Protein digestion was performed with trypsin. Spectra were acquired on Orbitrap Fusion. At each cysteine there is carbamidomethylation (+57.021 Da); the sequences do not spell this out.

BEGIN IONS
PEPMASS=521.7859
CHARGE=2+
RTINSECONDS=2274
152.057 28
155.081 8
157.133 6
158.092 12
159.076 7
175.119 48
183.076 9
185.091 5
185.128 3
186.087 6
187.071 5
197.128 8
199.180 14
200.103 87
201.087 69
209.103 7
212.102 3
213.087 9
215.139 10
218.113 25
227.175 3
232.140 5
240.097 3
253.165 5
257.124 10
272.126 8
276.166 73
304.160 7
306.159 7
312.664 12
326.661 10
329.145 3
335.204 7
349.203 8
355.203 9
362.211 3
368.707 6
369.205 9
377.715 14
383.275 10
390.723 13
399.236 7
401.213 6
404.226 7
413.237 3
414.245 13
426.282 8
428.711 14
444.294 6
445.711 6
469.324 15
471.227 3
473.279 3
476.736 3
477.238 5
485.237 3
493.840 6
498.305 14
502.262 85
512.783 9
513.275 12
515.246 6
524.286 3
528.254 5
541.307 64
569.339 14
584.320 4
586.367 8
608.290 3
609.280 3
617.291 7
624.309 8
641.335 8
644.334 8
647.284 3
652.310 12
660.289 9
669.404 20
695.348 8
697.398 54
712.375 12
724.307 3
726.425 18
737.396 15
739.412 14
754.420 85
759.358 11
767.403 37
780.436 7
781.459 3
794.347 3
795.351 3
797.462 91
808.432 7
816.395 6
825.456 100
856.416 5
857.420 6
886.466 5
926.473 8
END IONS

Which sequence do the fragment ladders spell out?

At charge 2+, a precursor m/z of 521.7859 gives a neutral mass of 1041.557 Da.

From a start of water plus a proton (19.018), the y ions read from the C-terminal end:
y2 218.113: +199.095 = a gap that could be A + Q
y? 660.289: +442.176 = a stretch that the mass alone does not identify
y? 816.395: +156.106 = R
Last y -> MH+ (whole peptide): 226.17 = perhaps L/I + L/I

b ions in order from the N-terminus, measured from a proton (1.007):
b2 227.175: +226.168 = perhaps L/I + L/I
b3 383.275: +156.100 = R
b4 498.305: +115.030 = D
b5 569.339: +71.034 = A
b6 697.398: +128.059 = Q
b7 754.420: +57.022 = G
b8 825.456: +71.036 = A
MH+ less water exceeds the last b ion by 199.10, corresponding to a gap that could be A + Q

These singly charged ions give only part of the sequence: [226.168]RDAQGA[199.095].

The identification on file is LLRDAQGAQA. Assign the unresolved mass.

LL weighs 226.168, for the gap of 226.168.
QA weighs 199.096, for the gap of 199.095.
Calculated mass 1041.557 Da; observed 1041.557 Da.

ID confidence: firm
Ions assigned:
mz,ion
199.180,a2
200.103,y2-H2O
201.087,y2-NH3
218.113,y2
227.175,b2
257.124,internal-AQG
272.126,y3-NH3
276.166,b5-H2O^2
329.145,y4-NH3
349.203,b6^2
368.707,b7-H2O^2
369.205,b7-NH3^2
377.715,b7^2
383.275,b3
404.226,b8-H2O^2
413.237,b8^2
471.227,internal-RDAQ
498.305,b4
512.783,parent-H2O^2
513.275,parent-NH3^2
569.339,b5
660.289,y7
669.404,a6
697.398,b6
726.425,a7
737.396,b7-NH3
754.420,b7
797.462,a8
808.432,b8-NH3
816.395,y8
825.456,b8